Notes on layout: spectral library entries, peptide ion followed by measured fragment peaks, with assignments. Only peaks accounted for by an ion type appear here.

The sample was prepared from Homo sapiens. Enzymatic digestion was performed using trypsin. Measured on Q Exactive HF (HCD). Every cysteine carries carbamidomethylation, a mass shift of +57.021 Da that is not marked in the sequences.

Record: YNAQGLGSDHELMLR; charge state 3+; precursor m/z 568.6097
136.075: 100 "imm. Y"
158.092: 14 "y1-NH3"
175.118: 34 "y1"
261.087: 9 "b2-NH3"
278.113: 16 "b2"
288.202: 7 "y2"
349.149: 4 "b3"
419.242: 6 "y3"
529.257: 8 "y9++"
532.326: 10 "y4"
614.311: 5 "y11++"
661.368: 15 "y5"
798.429: 20 "y6"
1057.501: 17 "y9"
1227.611: 8 "y11"
Conf.: firm

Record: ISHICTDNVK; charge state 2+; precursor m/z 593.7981
129.102: 71 "y1-H2O"
130.086: 56 "y1-NH3"
147.112: 89 "y1"
173.128: 13 "a2"
197.103: 14 "internal SH-CO"
207.087: 7 "internal SH-H2O"
223.155: 48 "internal HI-CO"
225.098: 76 "internal SH"
230.077: 8 "internal DN"
244.075: 8 "internal CT-H2O"
246.181: 13 "y2"
251.150: 24 "internal HI"
262.086: 8 "internal CT"
274.122: 17 "internal IC"
320.171: 47 "b3-H2O"
331.124: 8 "internal TDN"
338.182: 100 "b3"
343.198: 9 "y3-NH3"
360.224: 30 "y3"
377.112: 8 "internal CTD"
451.265: 13 "b4"
475.250: 8 "y4"
490.194: 7 "internal ICTD"
491.155: 30 "internal CTDN"
493.738: 43 "y8++"
498.212: 9 "internal SHIC"
537.254: 13 "y9++"
576.298: 13 "y5"
736.327: 65 "y6"
827.368: 17 "b7"
832.386: 7 "y7-NH3"
849.412: 55 "y7"
923.402: 7 "b8-H2O"
941.410: 14 "b8"
986.476: 10 "y8"
1073.497: 10 "y9"
Conf.: firm

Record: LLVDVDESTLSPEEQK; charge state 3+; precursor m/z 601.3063
129.102: 79 "y1-H2O"
130.086: 41 "y1-NH3"
147.112: 69 "y1"
199.180: 100 "a2"
227.175: 87 "b2"
257.160: 23 "y2-H2O"
258.144: 45 "y2-NH3"
275.171: 24 "y2"
315.657: 25 "y5++"
328.186: 25 "internal LVD"
330.129: 21 "internal DVD"
356.144: 27 "internal PEE"
386.203: 31 "y3-H2O"
404.213: 17 "y3"
441.269: 20 "b4"
459.170: 16 "internal DVDE"
484.203: 24 "internal PEEQ"
533.254: 16 "y4"
540.337: 13 "b5"
630.307: 93 "y5"
655.364: 12 "b6"
717.339: 87 "y6"
830.423: 18 "y7"
Conf.: firm

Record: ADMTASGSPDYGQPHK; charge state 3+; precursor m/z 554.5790
129.102: 49 "y1-H2O"
130.086: 33 "y1-NH3"
136.075: 53 "imm. Y"
147.112: 46 "y1"
159.076: 49 "a2"
187.071: 36 "b2"
198.087: 19 "internal ASG-H2O"
216.098: 9 "internal ASG"
232.093: 13 "internal SGS"
266.161: 11 "y2-H2O"
284.171: 21 "y2"
330.111: 12 "internal DMT-H2O"
348.121: 9 "internal DMT"
363.213: 18 "y3-H2O"
376.149: 12 "internal PDY"
381.224: 100 "y3"
401.148: 13 "b4-H2O"
471.226: 52 "y8++"
561.228: 18 "internal PDYGQ"
566.304: 31 "y5"
729.364: 51 "y6"
844.393: 35 "y7"
941.443: 67 "y8"
1172.529: 12 "y11"
Conf.: firm

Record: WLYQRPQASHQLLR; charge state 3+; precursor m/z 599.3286
136.075: 39 "imm. Y"
158.092: 9 "y1-NH3"
159.091: 100 "imm. W"
175.119: 49 "y1"
226.118: 8 "internal PQ"
271.178: 6 "y2-NH3"
272.175: 29 "a2"
288.203: 6 "y2"
300.171: 7 "b2"
448.229: 7 "internal YQR"
525.296: 5 "y9++"
529.345: 6 "y4"
594.832: 6 "y10-NH3++"
603.344: 6 "y10++"
658.864: 8 "y11-NH3++"
667.372: 6 "y11++"
667.876: 9 "y11++ isotope"
740.391: 7 "y12-NH3++"
748.907: 54 "y12++"
749.406: 57 "y12++ isotope"
796.942: 6 "y13-NH3++"
805.448: 61 "y13++"
824.471: 5 "y7"
1049.581: 34 "y9"
Conf.: firm